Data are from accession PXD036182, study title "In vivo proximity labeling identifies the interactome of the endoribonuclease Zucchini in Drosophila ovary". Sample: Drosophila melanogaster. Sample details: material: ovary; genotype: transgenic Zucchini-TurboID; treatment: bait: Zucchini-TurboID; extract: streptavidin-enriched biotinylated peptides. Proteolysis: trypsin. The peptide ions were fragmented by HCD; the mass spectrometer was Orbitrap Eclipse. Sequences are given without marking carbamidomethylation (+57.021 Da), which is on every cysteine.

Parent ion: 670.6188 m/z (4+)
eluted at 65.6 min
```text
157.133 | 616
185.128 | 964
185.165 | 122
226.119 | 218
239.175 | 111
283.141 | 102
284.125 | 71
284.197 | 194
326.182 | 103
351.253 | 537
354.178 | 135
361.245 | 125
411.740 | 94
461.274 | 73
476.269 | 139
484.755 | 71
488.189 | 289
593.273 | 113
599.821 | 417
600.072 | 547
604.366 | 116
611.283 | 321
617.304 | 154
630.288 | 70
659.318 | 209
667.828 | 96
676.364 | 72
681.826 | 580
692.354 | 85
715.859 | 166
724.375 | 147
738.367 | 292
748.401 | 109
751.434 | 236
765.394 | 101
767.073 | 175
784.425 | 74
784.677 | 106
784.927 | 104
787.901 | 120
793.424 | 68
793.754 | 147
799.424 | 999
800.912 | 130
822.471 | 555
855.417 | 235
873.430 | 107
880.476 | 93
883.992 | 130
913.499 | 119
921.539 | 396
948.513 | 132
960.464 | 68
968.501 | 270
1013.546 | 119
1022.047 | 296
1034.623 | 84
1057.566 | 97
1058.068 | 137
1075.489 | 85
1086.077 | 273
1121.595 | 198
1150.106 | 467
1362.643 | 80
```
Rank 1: ALVPGAGAFEVRAYNELVAFKDTIK (0.99)
Modified residues: none
Chemical formula: C124H195N31O35
Calculated mass: 2678.4432 Da
Precursor mass error: +1.1 ppm
Matched intensity: 58%
Bonds covered: 16 of 24
Observed mass: 2678.446 Da
Order not shown by the fragments: A1-L2, V11-E16, T23-K25
What each peak is:
- 361.245: y3
- 476.269: y4
- 604.366: y5
- 751.434: y6
- 822.471: y7
- 411.740: y7++
- 921.539: y8
- 461.274: y8++
- 1034.623: y9
- 883.992: y15++
- 948.513: y16++
- 1022.047: y17++
- 1057.566: y18++
- 1086.077: y19++
- 1121.595: y20++
- 1150.106: y21++
- 767.073: y21+++
- 799.424: y22+++
- 599.821: y22++++
- 185.128: b2
- 284.197: b3
- 157.133: a2
- 226.119: PGA internal
- 283.141: PGAG internal
- 354.178: PGAGA internal
- 600.072: y22++++ M+1
- 1058.068: y18++ M+1
Further peaks fit a co-eluting peptide: MRYVAAYLLAVLGGKDSPANSDLEK (4+, m/z 671.10): b6 692.354, b7 855.417, y8 873.430, y9 960.464, b8 968.501, y10 1075.489